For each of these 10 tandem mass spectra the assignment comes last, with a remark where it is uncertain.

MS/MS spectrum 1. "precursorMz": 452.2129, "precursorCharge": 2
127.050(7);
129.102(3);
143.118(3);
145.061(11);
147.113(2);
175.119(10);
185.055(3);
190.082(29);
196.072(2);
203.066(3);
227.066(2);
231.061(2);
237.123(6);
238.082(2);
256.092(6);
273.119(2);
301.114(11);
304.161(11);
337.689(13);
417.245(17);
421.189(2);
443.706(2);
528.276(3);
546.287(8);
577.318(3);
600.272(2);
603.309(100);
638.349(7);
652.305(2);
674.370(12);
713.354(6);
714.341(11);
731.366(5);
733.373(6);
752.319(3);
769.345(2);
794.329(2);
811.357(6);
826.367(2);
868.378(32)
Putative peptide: [+57.0215]-DQGELER
Confidence: likely
Could also be: D[+57.0215]QGELER (unlikely)
Positional isomers that this scan does not fully resolve.
Protein's organism: Mus musculus
Observed mass: 902.411 Da
Ions assigned (best match):
175.119: y1
304.161: y2
417.245: y3
546.287: y4
603.309: y5
731.366: y6
301.114: b2
528.276: y4-H2O
713.354: y6-H2O
714.341: y6-NH3
145.061: a1
273.119: a2

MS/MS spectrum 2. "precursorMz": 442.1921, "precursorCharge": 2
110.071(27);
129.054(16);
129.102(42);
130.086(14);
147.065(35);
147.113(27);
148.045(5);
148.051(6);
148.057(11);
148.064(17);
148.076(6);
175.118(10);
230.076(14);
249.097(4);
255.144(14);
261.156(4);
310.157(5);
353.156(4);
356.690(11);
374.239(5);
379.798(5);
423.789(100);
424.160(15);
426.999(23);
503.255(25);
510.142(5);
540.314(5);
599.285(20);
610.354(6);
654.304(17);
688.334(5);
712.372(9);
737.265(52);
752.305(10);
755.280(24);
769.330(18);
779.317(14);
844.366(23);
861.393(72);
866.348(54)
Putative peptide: NDEELNK and a sodium ion in place of a proton (+21.982 Da), position not fixed by the fragments
Confidence: probable
Observed mass: 882.370 Da
Ions assigned:
147.113: y1
261.156: y2
374.239: y3
654.304: y5
769.330: y6
230.076: b2
510.142: b4
737.265: b6
129.102: y1-H2O
130.086: y1-NH3
752.305: y6-NH3

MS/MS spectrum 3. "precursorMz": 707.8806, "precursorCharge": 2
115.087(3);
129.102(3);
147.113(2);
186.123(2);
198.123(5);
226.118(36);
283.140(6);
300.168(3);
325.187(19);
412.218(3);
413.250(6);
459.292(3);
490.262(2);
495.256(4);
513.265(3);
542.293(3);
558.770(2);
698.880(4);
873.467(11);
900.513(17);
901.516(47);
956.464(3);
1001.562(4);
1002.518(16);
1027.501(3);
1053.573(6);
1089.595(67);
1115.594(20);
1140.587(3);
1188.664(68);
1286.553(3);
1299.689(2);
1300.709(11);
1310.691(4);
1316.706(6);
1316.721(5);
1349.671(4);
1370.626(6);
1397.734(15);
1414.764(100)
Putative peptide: NK[+57.0215]LEGLEDALQK
Confidence: likely
Could also be: [+57.0215]-NKLEGLEDALQK (unlikely)
Positional isomers that this scan does not fully resolve.
Observed mass: 1413.747 Da
Ions assigned (best match):
147.113: y1
459.292: y4
873.467: y8
1002.518: y9
1115.594: y10
1300.709: y11
300.168: b2
413.250: b3
542.293: b4
956.464: b8
1027.501: b9
1140.587: b10
129.102: y1-H2O
283.140: b2-NH3
412.218: b7-H2O++
698.880: parent-H2O++

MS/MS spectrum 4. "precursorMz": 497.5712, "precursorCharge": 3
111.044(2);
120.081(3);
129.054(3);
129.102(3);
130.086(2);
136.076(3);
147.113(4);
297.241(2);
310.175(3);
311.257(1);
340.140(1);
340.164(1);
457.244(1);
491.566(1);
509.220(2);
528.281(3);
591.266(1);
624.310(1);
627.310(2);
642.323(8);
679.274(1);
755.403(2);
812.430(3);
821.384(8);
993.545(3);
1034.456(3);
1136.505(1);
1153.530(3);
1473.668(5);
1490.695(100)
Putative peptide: M[+15.9949]YKE[-18.0106]EGLNAFYK
Confidence: possible
Could also be: M[+15.9949]YKEE[-18.0106]GLNAFYK (possible)
Positional isomers that this scan does not fully resolve.
Protein's organism: Mus musculus
Observed mass: 1489.692 Da
Ions assigned (best match):
147.113: y1
310.175: y2
457.244: y3
528.281: y4
642.323: y5
755.403: y6
812.430: y7
679.274: b5
340.140: b5++
1034.456: b9
591.266: b10++
129.102: y1-H2O
130.086: y1-NH3
509.220: b9-NH3++
491.566: parent-H2O+++
1490.695: parent
120.081: immonium F
136.076: immonium Y

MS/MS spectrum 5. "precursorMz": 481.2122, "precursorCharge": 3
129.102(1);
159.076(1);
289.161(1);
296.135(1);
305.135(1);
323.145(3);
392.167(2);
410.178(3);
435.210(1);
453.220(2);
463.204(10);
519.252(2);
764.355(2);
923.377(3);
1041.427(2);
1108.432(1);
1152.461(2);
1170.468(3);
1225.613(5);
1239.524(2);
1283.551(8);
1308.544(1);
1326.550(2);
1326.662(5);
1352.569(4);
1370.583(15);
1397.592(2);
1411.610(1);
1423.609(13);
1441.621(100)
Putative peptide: ASLEGNLAETENR and a calcium ion in place of two protons (+37.947 Da), position not fixed by the fragments
Confidence: probable
Protein's organism: Homo sapiens
Observed mass: 1440.615 Da
Ions assigned:
289.161: y2
519.252: y4
1041.427: y9
1170.468: y10
1283.551: y11
1370.583: y12
159.076: b2
923.377: b9
1152.461: y10-H2O
1352.569: y12-H2O
1441.621: parent

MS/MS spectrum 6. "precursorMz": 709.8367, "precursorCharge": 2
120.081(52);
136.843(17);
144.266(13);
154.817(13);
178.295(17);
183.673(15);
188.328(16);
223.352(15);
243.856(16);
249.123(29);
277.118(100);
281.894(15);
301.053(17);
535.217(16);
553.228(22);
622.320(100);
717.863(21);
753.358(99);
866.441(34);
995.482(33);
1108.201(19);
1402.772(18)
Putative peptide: no reliable match
Observed mass: 1417.659 Da

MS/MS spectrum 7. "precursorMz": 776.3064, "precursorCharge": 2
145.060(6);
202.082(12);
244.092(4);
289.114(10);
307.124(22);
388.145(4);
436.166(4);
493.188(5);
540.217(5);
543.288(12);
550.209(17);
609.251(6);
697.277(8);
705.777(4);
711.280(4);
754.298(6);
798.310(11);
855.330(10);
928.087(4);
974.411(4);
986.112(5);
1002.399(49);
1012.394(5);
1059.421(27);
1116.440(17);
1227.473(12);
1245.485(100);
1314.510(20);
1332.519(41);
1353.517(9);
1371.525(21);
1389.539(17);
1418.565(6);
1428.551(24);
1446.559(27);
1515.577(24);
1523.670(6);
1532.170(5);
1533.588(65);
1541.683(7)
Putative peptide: GGSGGSHGGGSGFGGESGGS
Confidence: confident
Modified residues: none
Calculated mass: 1550.5982 Da
Precursor mass error: +0.0 ppm
Intensity explained: 77%
Protein's organism: Homo sapiens
Observed mass: 1550.598 Da
Cleavage: one end was not made by the enzyme
Ions assigned:
307.124: y4
436.166: y5
493.188: y6
550.209: y7
697.277: y8
754.298: y9
1012.394: y13
202.082: b3
540.217: b7
711.280: b10
798.310: b11
855.330: b12
1002.399: b13
1059.421: b14
1116.440: b15
1245.485: b16
1332.519: b17
1389.539: b18
1446.559: b19
145.060: y2-H2O
289.114: y4-H2O
1227.473: b16-H2O
1314.510: b17-H2O
1371.525: b18-H2O
1428.551: b19-H2O
974.411: a13
1418.565: a19
244.092: internal-GGE

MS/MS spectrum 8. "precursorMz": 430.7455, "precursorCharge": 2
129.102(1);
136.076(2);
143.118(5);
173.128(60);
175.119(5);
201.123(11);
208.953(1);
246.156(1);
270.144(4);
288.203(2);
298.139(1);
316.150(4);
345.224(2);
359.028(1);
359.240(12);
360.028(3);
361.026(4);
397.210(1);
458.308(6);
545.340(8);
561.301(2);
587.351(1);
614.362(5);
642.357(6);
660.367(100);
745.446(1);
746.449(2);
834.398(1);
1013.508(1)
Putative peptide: SIS[+27.9949]ISVAR
Confidence: probable
Modified residues: formylation on S3
Calculated mass: 859.4763 Da
Precursor mass error: +0.1 ppm
Intensity explained: 78%
Protein's organism: Homo sapiens
Observed mass: 859.476 Da
Ions assigned:
175.119: y1
246.156: y2
345.224: y3
545.340: y5
660.367: y6
201.123: b2
316.150: b3
642.357: y6-H2O
298.139: b3-H2O
173.128: a2

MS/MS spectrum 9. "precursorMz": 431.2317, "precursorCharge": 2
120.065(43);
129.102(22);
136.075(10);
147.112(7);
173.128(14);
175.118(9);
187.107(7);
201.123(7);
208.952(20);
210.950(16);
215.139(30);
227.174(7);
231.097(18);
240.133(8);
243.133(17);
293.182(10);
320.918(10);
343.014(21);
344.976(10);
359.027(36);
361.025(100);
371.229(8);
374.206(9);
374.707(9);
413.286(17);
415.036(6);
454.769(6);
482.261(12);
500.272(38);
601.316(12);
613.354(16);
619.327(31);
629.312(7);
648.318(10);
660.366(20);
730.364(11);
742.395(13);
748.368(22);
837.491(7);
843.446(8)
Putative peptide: LEKEIET
Confidence: probable
Could also be: IEKELET (unlikely)
Leucine and isoleucine cannot be told apart here.
Modified residues: none
Calculated mass: 860.4491 Da
Precursor mass error: -0.3 ppm
Intensity explained: 40%
Observed mass: 860.449 Da
Ions assigned (best match):
120.065: y1
619.327: y5
748.368: y6
243.133: b2
371.229: b3
500.272: b4
613.354: b5
742.395: b6
231.097: y2-H2O
601.316: y5-H2O
730.364: y6-H2O
482.261: b4-H2O
215.139: a2

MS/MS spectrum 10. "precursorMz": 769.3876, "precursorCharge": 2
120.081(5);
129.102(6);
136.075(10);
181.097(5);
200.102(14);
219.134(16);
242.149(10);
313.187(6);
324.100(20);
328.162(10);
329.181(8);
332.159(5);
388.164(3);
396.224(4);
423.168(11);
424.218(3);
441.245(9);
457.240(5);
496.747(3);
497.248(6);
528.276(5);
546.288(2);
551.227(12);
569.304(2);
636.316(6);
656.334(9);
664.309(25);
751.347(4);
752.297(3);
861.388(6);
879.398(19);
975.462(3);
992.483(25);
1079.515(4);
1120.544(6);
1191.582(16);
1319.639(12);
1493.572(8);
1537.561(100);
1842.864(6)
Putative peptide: YC[+57.0215]VQLSQIQAQIS
Confidence: confident
Modified residues: carbamidomethylation on C2
Calculated mass: 1536.7606 Da
Precursor mass error: +0.0 ppm
Intensity explained: 61%
Protein's organism: Homo sapiens
Observed mass: 1536.761 Da
Cleavage: one end was not made by the enzyme
Ions assigned:
219.134: y2
546.288: y5
324.100: b2
423.168: b3
551.227: b4
664.309: b5
751.347: b6
879.398: b7
992.483: b8
1120.544: b9
1191.582: b10
1319.639: b11
329.181: y3-H2O
528.276: y5-H2O
861.388: b7-H2O
975.462: b8-NH3
636.316: a5
200.102: internal-QA
242.149: internal-QL
313.187: internal-IQA
328.162: internal-QAQ
388.164: internal-C[+57.0215]VQ
441.245: internal-QIQA
457.240: internal-QLSQ
136.075: immonium Y

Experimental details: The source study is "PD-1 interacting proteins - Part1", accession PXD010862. The sample under study is from Mus musculus. Proteins were subjected to digestion with trypsin. Acquisition instrument: Orbitrap Fusion Lumos. Processing: isotope clusters collapsed and converted to charge 1; other peaks left as measured.